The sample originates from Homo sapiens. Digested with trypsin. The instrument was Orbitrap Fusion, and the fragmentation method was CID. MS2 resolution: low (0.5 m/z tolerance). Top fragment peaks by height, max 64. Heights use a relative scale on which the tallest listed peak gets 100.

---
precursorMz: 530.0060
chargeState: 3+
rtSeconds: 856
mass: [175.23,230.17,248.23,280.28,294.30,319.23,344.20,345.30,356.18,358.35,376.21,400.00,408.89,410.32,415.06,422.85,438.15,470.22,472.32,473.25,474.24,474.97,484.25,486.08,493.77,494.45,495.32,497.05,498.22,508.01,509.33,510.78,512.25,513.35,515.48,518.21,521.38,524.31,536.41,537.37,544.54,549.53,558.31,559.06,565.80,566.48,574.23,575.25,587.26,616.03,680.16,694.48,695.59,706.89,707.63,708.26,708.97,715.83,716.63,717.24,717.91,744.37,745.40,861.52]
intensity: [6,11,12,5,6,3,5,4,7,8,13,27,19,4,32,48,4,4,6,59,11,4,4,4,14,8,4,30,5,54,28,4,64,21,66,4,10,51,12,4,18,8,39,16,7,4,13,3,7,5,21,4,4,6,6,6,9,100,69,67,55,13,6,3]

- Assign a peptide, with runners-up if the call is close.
  1) [TMT6plex]-K[TMT6plex]QEK[Acetyl]TPK[TMT6plex] - 0.99

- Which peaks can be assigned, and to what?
  376.21	y1 +K[TMT6plex]
473.25	y2 +P
574.23	y3 +T
744.37	y4 +K[Acetyl]
358.35	b2^2+ +[TMT6plex]-K[TMT6plex]Q
422.85	b3^2+ +E
508.01	b4^2+ +K[Acetyl]
558.31	b5^2+ +T
524.31	p-H2O^3+
474.24	y2 M+1
575.25	y3 M+1
745.40	y4 M+1